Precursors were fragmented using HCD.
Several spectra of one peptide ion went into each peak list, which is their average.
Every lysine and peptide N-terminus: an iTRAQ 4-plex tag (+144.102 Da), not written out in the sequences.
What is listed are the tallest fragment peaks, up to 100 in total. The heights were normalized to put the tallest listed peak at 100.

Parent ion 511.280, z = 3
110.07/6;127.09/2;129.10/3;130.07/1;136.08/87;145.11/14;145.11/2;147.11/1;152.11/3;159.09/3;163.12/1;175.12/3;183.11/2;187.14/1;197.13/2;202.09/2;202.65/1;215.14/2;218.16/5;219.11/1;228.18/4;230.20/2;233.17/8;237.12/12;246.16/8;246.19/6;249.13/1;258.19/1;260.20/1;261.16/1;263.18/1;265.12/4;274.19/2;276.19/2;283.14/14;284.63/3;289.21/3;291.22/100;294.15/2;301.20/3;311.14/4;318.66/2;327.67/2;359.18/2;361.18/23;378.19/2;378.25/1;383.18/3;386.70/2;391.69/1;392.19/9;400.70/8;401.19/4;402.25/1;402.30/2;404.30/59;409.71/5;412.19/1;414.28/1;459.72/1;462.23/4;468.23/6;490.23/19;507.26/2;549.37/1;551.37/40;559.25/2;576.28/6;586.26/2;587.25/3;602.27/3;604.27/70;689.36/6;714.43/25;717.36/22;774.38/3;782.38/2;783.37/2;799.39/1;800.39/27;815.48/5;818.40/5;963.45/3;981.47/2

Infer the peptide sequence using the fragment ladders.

The precursor appears at m/z 511.280 with charge 3+; its neutral mass is 1530.818 Da.

y series read C-terminus first; origin at water plus a proton (19.018):
y1 291.22: +272.20 = K(+144.10)
y2 404.30: +113.08 = L/I
y3 551.37: +147.07 = F
y4 714.43: +163.06 = Y
y5 815.48: +101.05 = T
Last y ion to whole peptide (MH+): 716.35 = unidentified residues

Stepping through the b ions from the N-terminus, beginning from a proton (1.007):
b1 246.16: +245.15 = T with the terminal +144.10
b2 361.18: +115.02 = D
b3 490.23: +129.05 = E
b4 604.27: +114.04 = N
b5 717.36: +113.09 = L/I
b6 818.40: +101.04 = T
b7 981.47: +163.07 = Y
From the final b ion to the full peptide (MH+, water subtracted): 532.34 = unidentified residues

Peptide: TDENLTYFIK | calculated mass: 1530.817 Da. Note that the steps do not separate L from I.

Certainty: very high, 99%
What each peak is: y1 291.22, immonium Y 136.08, b4 604.27, y2 404.30, y3 551.37, b6-18 800.39, y4 714.43, b2 361.18, b5 717.36, b3 490.23, YF-28 internal 283.14, cleaved tag 145.11, TY-28 internal 237.12, FI-28 internal 233.17, b1 246.16, a4 576.28, a5 689.36, b6 818.40, a1 218.16, y5 815.48, YF internal 311.14, TY internal 265.12, a3 462.23, b7-18 963.45, b4-17 587.25, b4-18 586.26, b7 981.47, LT-18 internal 197.13, y3^2 276.19, LT internal 215.14, y1-17 274.19, y2^2 202.65, TYF internal 412.19, FI internal 261.16, LT-28 internal 187.14